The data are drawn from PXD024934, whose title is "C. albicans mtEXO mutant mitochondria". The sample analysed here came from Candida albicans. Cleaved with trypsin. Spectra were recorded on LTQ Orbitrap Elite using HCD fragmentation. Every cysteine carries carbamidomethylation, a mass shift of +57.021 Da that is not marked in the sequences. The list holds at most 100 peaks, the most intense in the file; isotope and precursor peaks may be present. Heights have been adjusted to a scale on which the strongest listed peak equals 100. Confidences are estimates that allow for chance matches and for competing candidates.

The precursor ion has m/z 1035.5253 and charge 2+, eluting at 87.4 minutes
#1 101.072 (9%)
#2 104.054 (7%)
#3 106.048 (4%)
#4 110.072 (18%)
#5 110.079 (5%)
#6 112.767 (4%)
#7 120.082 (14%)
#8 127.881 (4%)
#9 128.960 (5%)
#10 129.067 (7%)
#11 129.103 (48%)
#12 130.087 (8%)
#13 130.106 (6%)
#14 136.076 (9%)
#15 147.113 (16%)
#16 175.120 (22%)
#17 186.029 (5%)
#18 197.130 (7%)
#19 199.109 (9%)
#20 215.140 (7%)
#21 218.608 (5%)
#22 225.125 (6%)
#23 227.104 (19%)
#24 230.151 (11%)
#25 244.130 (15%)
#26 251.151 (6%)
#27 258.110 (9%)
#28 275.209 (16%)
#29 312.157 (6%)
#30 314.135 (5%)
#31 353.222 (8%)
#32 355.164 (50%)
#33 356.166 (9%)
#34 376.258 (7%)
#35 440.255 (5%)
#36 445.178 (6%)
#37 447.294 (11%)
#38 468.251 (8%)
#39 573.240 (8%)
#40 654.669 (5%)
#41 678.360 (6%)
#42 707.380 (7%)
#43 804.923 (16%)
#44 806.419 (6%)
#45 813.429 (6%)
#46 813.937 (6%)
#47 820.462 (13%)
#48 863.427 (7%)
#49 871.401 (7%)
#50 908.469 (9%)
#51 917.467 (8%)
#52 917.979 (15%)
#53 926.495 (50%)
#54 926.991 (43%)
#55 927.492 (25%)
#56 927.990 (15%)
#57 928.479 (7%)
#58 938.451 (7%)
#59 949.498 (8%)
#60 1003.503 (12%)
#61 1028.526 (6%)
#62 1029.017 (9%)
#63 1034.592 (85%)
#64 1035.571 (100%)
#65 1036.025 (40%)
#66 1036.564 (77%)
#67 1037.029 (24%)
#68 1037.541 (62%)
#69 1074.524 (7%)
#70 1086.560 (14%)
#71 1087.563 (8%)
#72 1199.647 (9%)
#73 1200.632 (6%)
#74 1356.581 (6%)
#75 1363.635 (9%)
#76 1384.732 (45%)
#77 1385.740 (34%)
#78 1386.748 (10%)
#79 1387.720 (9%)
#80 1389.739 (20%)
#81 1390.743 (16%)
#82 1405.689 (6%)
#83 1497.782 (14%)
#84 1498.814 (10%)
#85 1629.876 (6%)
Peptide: MSPEQIGQLHELMEATKK
Reliability: near certain, 99%
Monoisotopic mass: 2069.0285 Da
Organism: Candida albicans
Neutral mass: 2069.036 Da
Order taken from the database: M1-S2, P3-E4, G7-Q8, M13-E14
Ions assigned:
int(PEQ)	355.164
y16^2+	926.495
y1-H2O	129.103
y12	1384.732
y16^2+ 13C	926.991
y12 13C	1385.740
y16^2+ 13C2	927.492
immonium H	110.072
y14-NH3^2+	804.923
y2	275.209
y1	147.113
y16-NH3^2+	917.979
y16^2+ 13C3	927.990
y9	1086.560
y7	820.462
y4	447.294
y12 13C2	1386.748
int(PEQ) 13C	356.166
immonium Q	101.072
y10	1199.647
y1-NH3	130.087
b5	573.240
y9 13C	1087.563
y8	949.498
int(PEQI)	468.251
y3	376.258
y6	707.380
immonium M	104.054
b8	871.401
y14^2+ 13C	813.937
b4	445.178
y1-H2O 13C	130.106
y14^2+	813.429
int(SPE)	314.135